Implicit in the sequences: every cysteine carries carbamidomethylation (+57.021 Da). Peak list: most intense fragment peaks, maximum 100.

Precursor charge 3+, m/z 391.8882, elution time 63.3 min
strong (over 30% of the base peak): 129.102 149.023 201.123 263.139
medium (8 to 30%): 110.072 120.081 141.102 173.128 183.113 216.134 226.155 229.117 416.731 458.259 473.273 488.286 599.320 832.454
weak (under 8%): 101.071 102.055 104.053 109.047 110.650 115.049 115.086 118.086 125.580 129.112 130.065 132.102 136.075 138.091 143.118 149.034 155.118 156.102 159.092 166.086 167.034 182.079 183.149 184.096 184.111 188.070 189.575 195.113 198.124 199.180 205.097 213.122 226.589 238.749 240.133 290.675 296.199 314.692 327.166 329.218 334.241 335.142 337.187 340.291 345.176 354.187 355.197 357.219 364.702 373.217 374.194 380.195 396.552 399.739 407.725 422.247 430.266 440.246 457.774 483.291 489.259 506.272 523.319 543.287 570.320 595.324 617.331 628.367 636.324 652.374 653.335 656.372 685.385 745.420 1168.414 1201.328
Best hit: DLISKEPKPF
Confidence: very strong, 99%
Competing matches: none found
Protein: Cytosolic carboxypeptidase 1 (AGTPBP1, Q9UPW5) | Location: 437-446 | Observed mass: 1172.643 Da
Identified fragments:
* 166.086 = y1+
* 263.139 = y2+
* 488.286 = y4+
* 617.331 = y5+
* 745.420 = y6+
* 373.217 = y6++
* 832.454 = y7+
* 416.731 = y7++
* 473.273 = y8++
* 229.117 = b2+
* 599.320 = y5-H2O+
* 364.702 = y6-NH3++
* 407.725 = y7-H2O++
* 201.123 = a2+
* 198.124 = internal SK-H2O
* 216.134 = internal SK
* 226.155 = internal PK
* 327.166 = internal SKE-H2O
* 329.218 = internal ISK
* 337.187 = internal KEP-H2O
* 345.176 = internal SKE
* 355.197 = internal KEP
* 458.259 = internal ISKE
* 483.291 = internal KEPK
* 102.055 = E immonium
* 120.081 = F immonium

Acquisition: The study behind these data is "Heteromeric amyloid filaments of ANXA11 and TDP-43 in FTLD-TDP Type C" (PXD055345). The sample material stems from Homo sapiens. Sample conditions: material: prefrontal cortex, sarkosyl-insoluble filament extract; clinical group: FTLD-TDP type C; extract: sarkosyl-insoluble, chymotrypsin digest; fraction: 2. Enzyme used for proteolysis: chymotrypsin. The measurements used Q Exactive Plus as the mass spectrometer and HCD for fragmentation.